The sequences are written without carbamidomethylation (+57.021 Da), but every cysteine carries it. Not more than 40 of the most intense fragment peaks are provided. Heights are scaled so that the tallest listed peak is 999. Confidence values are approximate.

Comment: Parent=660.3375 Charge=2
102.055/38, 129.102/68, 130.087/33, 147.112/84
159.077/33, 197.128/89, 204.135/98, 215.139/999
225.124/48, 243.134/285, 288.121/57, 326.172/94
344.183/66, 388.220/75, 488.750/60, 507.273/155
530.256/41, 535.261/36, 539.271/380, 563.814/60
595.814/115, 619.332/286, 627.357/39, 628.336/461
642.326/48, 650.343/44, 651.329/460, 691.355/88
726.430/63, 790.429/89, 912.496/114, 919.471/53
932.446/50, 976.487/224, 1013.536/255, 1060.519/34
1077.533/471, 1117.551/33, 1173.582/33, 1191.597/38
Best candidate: ELTGEVRM(+15.99)PSGK, probability 50%; alternatively EITGEVRM(+15.99)PSGK, probability 50%
The sequence fits with Ile and with Leu.
Assignments (first sequence): 102.055: a1+; 129.102: y1-H2O+; 130.087: y1-NH3+; 147.112: y1+; 159.077: int TG; 204.135: y2+; 215.139: a2+; 225.124: b2-H2O+; 243.134: b2+; 288.121: int TGE; 326.172: b3-H2O+; 344.183: b3+; 388.220: y4+; 488.750: y9++; 507.273: y10-CH4SO++; 535.261: y5+; 539.271: y10++; 563.814: y11-CH4SO++; 595.814: y11++; 627.357: y6-CH4SO+; 628.336: precursor-CH4SO++; 651.329: precursor-H2O++; 691.355: y6+; 726.430: y7-CH4SO+; 790.429: y7+; 912.496: y9-CH4SO+; 919.471: y8+; 932.446: b8+; 976.487: y9+; 1013.536: y10-CH4SO+; 1060.519: y10-NH3+; 1077.533: y10+; 1173.582: y11-NH3+

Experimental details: The sample was prepared from Homo sapiens. The study builds a mass spectrometry based draft of the human proteome from many human tissues, body fluids and cell lines, with the aim of detecting as many proteins as possible, including 'missing proteins'. These runs appear to be the adopted collection in which each sample was split into about 24 fractions, each measured separately. Fragmentation | HCD.